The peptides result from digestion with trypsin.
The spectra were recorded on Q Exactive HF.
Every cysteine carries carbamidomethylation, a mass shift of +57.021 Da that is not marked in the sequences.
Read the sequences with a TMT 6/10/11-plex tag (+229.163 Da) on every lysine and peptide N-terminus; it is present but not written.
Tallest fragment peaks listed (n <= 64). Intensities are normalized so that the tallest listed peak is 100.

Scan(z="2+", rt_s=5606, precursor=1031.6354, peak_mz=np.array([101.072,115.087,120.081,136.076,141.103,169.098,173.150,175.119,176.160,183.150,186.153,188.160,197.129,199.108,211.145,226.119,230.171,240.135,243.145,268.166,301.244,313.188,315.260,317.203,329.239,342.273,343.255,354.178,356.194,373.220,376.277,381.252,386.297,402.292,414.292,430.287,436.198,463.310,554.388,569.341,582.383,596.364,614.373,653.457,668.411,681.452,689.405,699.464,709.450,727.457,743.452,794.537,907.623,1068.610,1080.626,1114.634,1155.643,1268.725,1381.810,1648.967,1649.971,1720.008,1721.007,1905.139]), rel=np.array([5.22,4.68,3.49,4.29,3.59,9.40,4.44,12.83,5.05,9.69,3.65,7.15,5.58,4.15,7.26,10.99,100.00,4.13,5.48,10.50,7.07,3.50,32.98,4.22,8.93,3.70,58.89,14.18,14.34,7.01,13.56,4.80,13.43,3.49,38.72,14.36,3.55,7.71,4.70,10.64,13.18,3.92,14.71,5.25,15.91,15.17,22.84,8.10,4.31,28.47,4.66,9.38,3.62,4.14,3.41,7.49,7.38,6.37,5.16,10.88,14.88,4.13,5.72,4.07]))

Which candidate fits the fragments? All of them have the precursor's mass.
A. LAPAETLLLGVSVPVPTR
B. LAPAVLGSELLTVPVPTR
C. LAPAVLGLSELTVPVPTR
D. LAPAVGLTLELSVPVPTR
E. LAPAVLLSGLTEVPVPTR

Option E. Looking at matched b and y ions, we get 9 for A, 13 for B, 13 for C, 11 for D and 16 for E.

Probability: 0.99
Peaks accounted for:
  175.119 y(1) +R
  373.220 y(3) +PT
  569.341 y(5) +PV
  668.411 y(6) +V
  1068.610 y(10)
  1155.643 y(11) +S
  1268.725 y(12) +L
  1381.810 y(13) +L
  1648.967 y(16) +PAV
  1720.008 y(17) +A
  343.255 b(1) +L
  414.292 b(2) +A
  582.383 b(4) +PA
  681.452 b(5) +V
  794.537 b(6) +L
  907.623 b(7) +L
  356.194 y(3)-NH3
  315.260 a(1)
  386.297 a(2)
  554.388 a(4)
  653.457 a(5)
  240.135 int APA
  268.166 int PAV
  381.252 int PAVL
  230.171 tag ion
  1649.971 y(16) isotope
  1721.007 y(17) isotope